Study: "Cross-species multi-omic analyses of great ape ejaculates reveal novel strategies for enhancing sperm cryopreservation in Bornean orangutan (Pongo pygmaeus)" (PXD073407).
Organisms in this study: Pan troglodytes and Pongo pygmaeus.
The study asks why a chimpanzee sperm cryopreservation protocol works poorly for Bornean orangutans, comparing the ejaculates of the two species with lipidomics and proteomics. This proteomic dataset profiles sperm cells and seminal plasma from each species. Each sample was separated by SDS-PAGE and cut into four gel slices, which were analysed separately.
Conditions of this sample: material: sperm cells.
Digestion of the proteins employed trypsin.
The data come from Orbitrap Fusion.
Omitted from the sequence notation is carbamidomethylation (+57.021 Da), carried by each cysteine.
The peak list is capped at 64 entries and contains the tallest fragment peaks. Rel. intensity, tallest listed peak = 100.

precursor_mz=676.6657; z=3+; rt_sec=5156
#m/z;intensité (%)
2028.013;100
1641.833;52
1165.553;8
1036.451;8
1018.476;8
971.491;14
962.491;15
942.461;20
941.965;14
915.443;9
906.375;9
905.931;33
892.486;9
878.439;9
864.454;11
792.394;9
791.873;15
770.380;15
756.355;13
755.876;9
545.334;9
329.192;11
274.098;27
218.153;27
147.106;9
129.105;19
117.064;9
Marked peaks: 218.15 = y(2) +AK | 545.33 = y(5) +VVE | 1641.83 = y(15) | 942.46 = y(17)²⁺ +EL | 274.10 = b(3) +SGE | 1036.45 = b(10) | 962.49 = y(18)-NH3²⁺ | 117.06 = a(2)
Shortlist:
- SGELAVQALEQFATVVEAK with a calcium ion in place of two protons (+37.947 Da) (unlocalised)	low